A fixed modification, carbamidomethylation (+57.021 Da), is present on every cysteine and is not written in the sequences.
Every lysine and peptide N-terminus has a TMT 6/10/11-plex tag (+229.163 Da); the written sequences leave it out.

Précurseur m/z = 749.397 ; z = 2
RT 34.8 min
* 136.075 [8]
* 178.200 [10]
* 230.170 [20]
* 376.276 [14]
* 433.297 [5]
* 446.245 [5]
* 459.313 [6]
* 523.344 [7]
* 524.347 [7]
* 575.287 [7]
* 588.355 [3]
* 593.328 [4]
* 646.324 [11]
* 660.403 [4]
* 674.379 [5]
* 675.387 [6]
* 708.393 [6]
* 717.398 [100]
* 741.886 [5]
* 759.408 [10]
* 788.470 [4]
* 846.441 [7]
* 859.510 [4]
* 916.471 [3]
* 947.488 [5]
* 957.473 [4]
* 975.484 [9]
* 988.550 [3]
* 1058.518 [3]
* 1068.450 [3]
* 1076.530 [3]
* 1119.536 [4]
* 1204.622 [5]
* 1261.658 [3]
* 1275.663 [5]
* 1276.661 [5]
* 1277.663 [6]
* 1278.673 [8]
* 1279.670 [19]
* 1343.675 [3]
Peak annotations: 376.276 -> y1; 446.245 -> b2; 575.287 -> b3; 646.324 -> b4; 759.408 -> b5; 846.441 -> b6; 975.484 -> b7; 459.313 -> y2-CH4SO; 588.355 -> y3-CH4SO; 675.387 -> y4-CH4SO; 788.470 -> y5-CH4SO; 859.510 -> y6-CH4SO; 988.550 -> y7-CH4SO; 957.473 -> b7-H2O; 1058.518 -> b8-CH4SO; 947.488 -> a7; 717.398 -> parent-CH4SO 2+; 230.170 -> whole tag
Call: SEEALSEM(+15.99)K
Estimated confidence: 99%
PTMs: oxidation on M8; Theoretical neutral mass: 1496.7798 Da; Share of listed intensity explained: 64%; From protein: Ankycorbin (Rai14, Q9EP71); Precursor neutral mass: 1496.779 Da

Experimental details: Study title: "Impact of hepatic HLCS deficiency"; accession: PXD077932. This one is from Mus musculus. Conditions of this sample: run type: fraction series; material: liver; genotype: Hlcs floxed; time: 24 h fasted; tmt mix: eGFP-injected control and iCre-injected Hlcs liver knockout; fraction: 12. Proteins were subjected to digestion with trypsin. For these measurements the instrument was Orbitrap Fusion Lumos and fragmentation was done by HCD.